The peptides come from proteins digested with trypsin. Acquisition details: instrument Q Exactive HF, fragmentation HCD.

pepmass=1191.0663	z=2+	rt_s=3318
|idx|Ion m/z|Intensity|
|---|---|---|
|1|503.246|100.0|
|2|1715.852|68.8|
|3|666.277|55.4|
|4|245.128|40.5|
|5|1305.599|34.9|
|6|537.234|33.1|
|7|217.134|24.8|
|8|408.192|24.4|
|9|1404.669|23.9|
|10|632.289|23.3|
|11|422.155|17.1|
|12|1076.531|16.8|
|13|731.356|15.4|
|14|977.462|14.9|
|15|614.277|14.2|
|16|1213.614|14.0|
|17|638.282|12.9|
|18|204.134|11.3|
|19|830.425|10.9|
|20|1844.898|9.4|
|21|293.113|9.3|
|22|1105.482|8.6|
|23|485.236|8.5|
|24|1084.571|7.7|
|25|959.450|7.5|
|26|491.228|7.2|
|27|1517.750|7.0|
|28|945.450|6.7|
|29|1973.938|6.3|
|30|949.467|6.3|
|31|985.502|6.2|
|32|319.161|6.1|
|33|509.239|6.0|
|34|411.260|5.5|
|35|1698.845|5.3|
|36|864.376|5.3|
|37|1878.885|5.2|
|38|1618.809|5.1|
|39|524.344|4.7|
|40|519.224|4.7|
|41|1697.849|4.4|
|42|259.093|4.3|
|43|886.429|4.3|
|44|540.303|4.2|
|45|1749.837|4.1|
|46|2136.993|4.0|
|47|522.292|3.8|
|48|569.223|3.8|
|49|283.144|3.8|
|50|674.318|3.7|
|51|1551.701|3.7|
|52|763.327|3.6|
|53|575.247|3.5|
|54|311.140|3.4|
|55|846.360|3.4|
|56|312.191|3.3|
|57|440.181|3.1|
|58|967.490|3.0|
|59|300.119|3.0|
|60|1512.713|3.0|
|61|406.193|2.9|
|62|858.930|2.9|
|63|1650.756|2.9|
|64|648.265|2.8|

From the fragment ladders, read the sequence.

A precursor at m/z 1191.0663 with charge 2+ means a neutral mass of 2380.118 Da.

y-ion series, C-terminus onward, starting at 19.018 (water plus a proton):
y2 204.134: +185.116 = maybe G + K; order not shown
y3 319.161: +115.027 = D
y4 406.193: +87.032 = S
y5 503.246: +97.053 = P
y6 632.289: +129.043 = E
y7 731.356: +99.067 = V
y8 830.425: +99.069 = V
y9 945.450: +115.025 = D
y10 1105.482: +160.032 = C(+57.02)
y12 1305.599: +200.117 = maybe L/I + S, or T + V; order not shown
y13 1404.669: +99.070 = V
y14 1517.750: +113.081 = L/I
y15 1618.809: +101.059 = T
y16 1715.852: +97.043 = P
y17 1844.898: +129.046 = E
y18 1973.938: +129.040 = E
y19 2136.993: +163.055 = Y
MH+ exceeds the last y ion by 244.13, corresponding to maybe F + P, or L/I + M; order not shown

For the b series, read from the N-terminus and start from a proton (1.007):
b2 245.128: +244.121 = maybe F + P, or L/I + M; order not shown
b3 408.192: +163.064 = Y
b4 537.234: +129.042 = E
b5 666.277: +129.043 = E
b6 763.327: +97.050 = P
b7 864.376: +101.049 = T
b8 977.462: +113.086 = L/I
b9 1076.531: +99.069 = V
b(n) 1551.701: +475.170 = a gap, not read here
b(n) 1749.837: +198.136 = maybe V + V
b(n) 1878.885: +129.048 = E

Result: (244.121 Da)YEEPTLV(200.117 Da)C[Carbamidomethyl]DVVEPSD(185.116 Da), incomplete where a mass is shown. Read L as L or I.

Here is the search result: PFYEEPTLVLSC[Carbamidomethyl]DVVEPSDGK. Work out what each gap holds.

244.121: PF, 244.121 by calculation
200.117: LS, 200.116 by calculation
185.116: GK, 185.116 by calculation
Peptide mass: 2380.114 Da (calculated).

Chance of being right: 99%
Matched peaks: 204.13 y(2), 319.16 y(3), 406.19 y(4), 503.25 y(5), 632.29 y(6), 731.36 y(7), 830.43 y(8), 945.45 y(9), 1105.48 y(10), 1305.60 y(12), 1404.67 y(13), 1517.75 y(14), 1618.81 y(15), 1715.85 y(16), 1844.90 y(17), 1973.94 y(18), 2136.99 y(19), 245.13 b(2), 408.19 b(3), 537.23 b(4), 666.28 b(5), 763.33 b(6), 864.38 b(7), 977.46 b(8), 1076.53 b(9), 1551.70 b(13), 1749.84 b(15), 1878.89 b(16), 485.24 y(5)-H2O, 614.28 y(6)-H2O, 1697.85 y(16)-H2O, 519.22 b(4)-H2O, 648.27 b(5)-H2O, 846.36 b(7)-H2O, 959.45 b(8)-H2O, 217.13 a(2), 509.24 a(4), 638.28 a(5), 949.47 a(8), 259.09 internal EE, 283.14 internal FY-CO, 293.11 internal YE, 300.12 internal PSD, 311.14 internal FY, 312.19 internal PTL, 411.26 internal PTLV, 422.16 internal YEE, 440.18 internal FYE, 524.34 internal PTLVL, 569.22 internal FYEE, 1698.85 y(16)-H2O 13C